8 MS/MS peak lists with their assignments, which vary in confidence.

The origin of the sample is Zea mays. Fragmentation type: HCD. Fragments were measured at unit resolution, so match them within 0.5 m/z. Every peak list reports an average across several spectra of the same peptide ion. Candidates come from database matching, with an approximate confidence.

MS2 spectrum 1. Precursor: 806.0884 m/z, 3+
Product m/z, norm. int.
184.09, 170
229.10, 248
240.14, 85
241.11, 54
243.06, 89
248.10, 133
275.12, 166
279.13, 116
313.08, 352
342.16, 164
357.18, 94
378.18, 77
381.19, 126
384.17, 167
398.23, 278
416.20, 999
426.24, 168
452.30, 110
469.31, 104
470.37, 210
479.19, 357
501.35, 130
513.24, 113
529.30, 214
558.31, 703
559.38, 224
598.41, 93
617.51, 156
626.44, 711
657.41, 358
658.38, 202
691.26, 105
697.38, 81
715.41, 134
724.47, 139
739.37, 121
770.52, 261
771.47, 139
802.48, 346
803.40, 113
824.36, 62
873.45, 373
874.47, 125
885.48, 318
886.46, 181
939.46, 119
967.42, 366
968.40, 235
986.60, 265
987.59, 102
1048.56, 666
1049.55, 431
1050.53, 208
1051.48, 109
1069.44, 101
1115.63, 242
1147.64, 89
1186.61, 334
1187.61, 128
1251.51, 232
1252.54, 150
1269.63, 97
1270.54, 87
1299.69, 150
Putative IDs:
1) NNIHPDLYTNSVYDLVGLLQK (prob. 0.99)
Monoisotopic mass: 2415.2434 Da
Peak labels: 229.10 = b2; 240.14 = b4++; 275.12 = y2; 342.16 = b3; 479.19 = b4; 501.35 = y4; 558.31 = y5; 559.38 = y5 isotope; 626.44 = b11-H2O++; 657.41 = y6; 658.38 = y6 isotope; 691.26 = b6; 770.52 = y7; 771.47 = y7 isotope; 824.36 = b14++; 885.48 = y8; 886.46 = y8 isotope; 939.46 = a8; 967.42 = b8; 968.40 = b8 isotope; 1048.56 = y9; 1049.55 = y9 isotope; 1147.64 = y10; 1251.51 = b11-H2O; 1252.54 = b11-H2O isotope; 1269.63 = b11; 1270.54 = b11 isotope

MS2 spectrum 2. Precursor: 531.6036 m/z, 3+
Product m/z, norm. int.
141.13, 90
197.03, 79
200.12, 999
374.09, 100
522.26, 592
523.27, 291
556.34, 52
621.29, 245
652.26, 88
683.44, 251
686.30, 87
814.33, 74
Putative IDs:
1) NIHVHNEQVSLM(ox)R (prob. 0.90)
Monoisotopic mass: 1591.7889 Da
Peak labels: 200.12 = a2; 522.26 = y4; 556.34 = y9-H2O++; 621.29 = y5; 683.44 = y11++

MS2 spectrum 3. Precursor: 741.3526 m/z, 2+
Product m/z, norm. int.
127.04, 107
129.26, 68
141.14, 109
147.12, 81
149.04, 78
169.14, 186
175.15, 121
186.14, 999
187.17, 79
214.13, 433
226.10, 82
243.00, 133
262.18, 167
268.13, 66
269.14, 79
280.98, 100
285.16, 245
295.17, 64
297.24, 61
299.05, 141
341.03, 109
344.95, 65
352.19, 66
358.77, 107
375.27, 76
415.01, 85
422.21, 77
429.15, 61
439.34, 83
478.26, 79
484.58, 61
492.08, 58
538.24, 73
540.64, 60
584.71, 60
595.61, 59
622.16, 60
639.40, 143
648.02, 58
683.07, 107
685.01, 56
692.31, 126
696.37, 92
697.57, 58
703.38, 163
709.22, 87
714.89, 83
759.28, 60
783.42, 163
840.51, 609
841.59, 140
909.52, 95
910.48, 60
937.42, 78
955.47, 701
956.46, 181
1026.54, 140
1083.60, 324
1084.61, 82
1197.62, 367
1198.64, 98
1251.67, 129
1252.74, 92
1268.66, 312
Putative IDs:
1) NVANGAN(deam)GSGTYISR (prob. 0.99)
Monoisotopic mass: 1480.6906 Da
Peak labels: 175.15 = y1; 186.14 = a2; 214.13 = b2; 262.18 = y2; 268.13 = b3-NH3; 285.16 = b3; 375.27 = y3; 439.34 = b5-NH3; 478.26 = y9++; 538.24 = y4; 639.40 = y5; 696.37 = y6; 783.42 = y7; 840.51 = y8; 841.59 = y8 isotope; 937.42 = y9-H2O; 955.47 = y9; 956.46 = y9 isotope; 1026.54 = y10; 1083.60 = y11; 1084.61 = y11 isotope; 1197.62 = y12; 1198.64 = y12 isotope; 1251.67 = y13-NH3; 1252.74 = y13-NH3 isotope; 1268.66 = y13

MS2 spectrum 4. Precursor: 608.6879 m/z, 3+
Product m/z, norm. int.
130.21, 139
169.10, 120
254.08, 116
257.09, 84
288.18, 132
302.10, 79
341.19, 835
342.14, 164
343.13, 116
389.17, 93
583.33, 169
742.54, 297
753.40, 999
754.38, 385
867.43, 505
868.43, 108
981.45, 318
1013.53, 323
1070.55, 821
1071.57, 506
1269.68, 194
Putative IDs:
1) NILITGAAGFIASHVAIR (prob. 0.90)
Monoisotopic mass: 1823.0418 Da
Peak labels: 288.18 = y2; 341.19 = b3; 742.54 = y15++; 753.40 = y7; 1013.53 = y9; 1070.55 = y10; 1269.68 = y13

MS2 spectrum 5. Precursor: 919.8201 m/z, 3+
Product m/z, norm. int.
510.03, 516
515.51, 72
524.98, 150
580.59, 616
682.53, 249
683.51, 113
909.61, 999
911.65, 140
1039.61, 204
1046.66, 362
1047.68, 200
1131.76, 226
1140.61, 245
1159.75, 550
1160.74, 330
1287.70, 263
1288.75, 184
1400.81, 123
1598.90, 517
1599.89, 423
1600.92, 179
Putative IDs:
1) LLSRPDVQHLPTIFTSLGLEYDDK (prob. 0.90)
Monoisotopic mass: 2756.4385 Da
Peak labels: 580.59 = b10++; 682.53 = b6; 683.51 = b6 isotope; 909.61 = b8; 1039.61 = y9; 1046.66 = b9; 1047.68 = b9 isotope; 1131.76 = a10; 1140.61 = y10; 1159.75 = b10; 1160.74 = b10 isotope; 1287.70 = y11; 1288.75 = y11 isotope; 1400.81 = y12; 1598.90 = y14; 1599.89 = y14 isotope

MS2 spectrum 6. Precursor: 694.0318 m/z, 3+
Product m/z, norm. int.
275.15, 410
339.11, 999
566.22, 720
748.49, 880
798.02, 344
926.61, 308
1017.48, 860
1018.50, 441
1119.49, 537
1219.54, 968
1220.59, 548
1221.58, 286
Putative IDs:
1) QVQEVYLTTSLDQ(deam)EGIKK (prob. 0.70)
2) Q(deam)VQEVYLTTSLDQEGIKK (prob. 0.15)
Peak labels under the best match: 275.15 = y2; 339.11 = b3-NH3; 566.22 = b10-H2O++ or b5-H2O; 926.61 = y16++; 1119.49 = y10

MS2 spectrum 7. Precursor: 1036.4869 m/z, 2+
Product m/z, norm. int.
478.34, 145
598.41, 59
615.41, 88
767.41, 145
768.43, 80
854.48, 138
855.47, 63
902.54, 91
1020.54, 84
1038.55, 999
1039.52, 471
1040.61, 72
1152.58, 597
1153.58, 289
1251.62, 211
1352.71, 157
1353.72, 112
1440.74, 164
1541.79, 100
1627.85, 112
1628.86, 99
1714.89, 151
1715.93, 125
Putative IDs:
1) PFLSSTSTVNPSSSSDTTEK (prob. 0.90)
Monoisotopic mass: 2070.9593 Da
Peak labels: 478.34 = y4; 615.41 = b6-H2O; 767.41 = y7; 768.43 = y7 isotope; 854.48 = y8; 855.47 = y8 isotope; 902.54 = b9-H2O; 1020.54 = y10-H2O; 1038.55 = y10; 1039.52 = y10 isotope; 1152.58 = y11; 1153.58 = y11 isotope; 1251.62 = y12; 1352.71 = y13; 1353.72 = y13 isotope; 1627.85 = y16; 1628.86 = y16 isotope; 1714.89 = y17; 1715.93 = y17 isotope

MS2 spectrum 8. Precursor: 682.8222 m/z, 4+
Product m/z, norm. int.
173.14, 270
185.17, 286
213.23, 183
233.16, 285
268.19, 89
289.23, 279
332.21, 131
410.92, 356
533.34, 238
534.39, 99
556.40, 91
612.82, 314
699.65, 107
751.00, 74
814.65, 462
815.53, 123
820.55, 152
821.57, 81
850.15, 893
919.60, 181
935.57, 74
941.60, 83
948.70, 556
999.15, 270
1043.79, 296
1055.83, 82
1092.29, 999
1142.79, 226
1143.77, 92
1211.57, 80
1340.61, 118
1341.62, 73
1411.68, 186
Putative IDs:
1) MTVLTPSYHAESYSPEDNRFDLR (prob. 0.99)
Monoisotopic mass: 2727.2599 Da
Peak labels: 233.16 = b2; 332.21 = b3; 410.92 = y6++; 612.82 = y15+++; 814.65 = y13++; 820.55 = y6; 821.57 = y6 isotope; 850.15 = y14++; 935.57 = y7; 1043.79 = y17++; 1092.29 = y18++; 1142.79 = y19++; 1411.68 = y11